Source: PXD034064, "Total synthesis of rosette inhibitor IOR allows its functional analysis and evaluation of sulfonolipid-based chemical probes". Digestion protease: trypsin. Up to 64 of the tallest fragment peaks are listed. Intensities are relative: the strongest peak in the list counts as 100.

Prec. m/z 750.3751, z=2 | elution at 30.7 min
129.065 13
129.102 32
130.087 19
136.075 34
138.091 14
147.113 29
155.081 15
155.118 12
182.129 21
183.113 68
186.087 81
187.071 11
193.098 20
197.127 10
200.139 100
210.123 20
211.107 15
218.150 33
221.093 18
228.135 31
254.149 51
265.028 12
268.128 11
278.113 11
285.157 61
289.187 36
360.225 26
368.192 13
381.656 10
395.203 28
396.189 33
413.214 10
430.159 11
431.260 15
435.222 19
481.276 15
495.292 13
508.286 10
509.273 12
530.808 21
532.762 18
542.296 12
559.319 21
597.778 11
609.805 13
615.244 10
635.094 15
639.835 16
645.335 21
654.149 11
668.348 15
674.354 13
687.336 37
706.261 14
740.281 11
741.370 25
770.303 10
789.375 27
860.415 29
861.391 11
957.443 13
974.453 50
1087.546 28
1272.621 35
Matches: {"QVGQINADDQAAAAK": 0.99}
Calculated mass: 1498.7376 Da
Precursor mass error: -1.3 ppm
Intensity explained: 59%
Bond coverage: 13 of 14
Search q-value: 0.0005
Source protein: Peptidase S9 (dpp4, A0A918ULY7)
Organism: Echinicola pacifica
Neutral mass: 1498.736 Da
Fragment assignments:
ion	m/z
y(1)-H2O	129.102
y(1)-NH3	130.087
y(1)	147.113
int. GQ	186.087
int. AD	187.071
a(2)	200.139
b(2)-H2O	210.123
b(2)-NH3	211.107
y(2)	218.150
b(2)	228.135
b(3)-NH3	268.128
b(3)	285.157
y(3)	289.187
y(4)	360.225
b(4)-H2O	395.203
b(4)-NH3	396.189
b(4)	413.214
int. ADDQ	430.159
y(5)	431.260
b(5)-H2O	508.286
b(5)-NH3	509.273
y(6)-NH3	542.296
y(6)	559.319
y(7)	674.354
precursor-H2O²⁺	741.370
y(8)	789.375
y(9)	860.415
y(10)-NH3	957.443
y(10)	974.453
y(11)	1087.546
y(13)	1272.621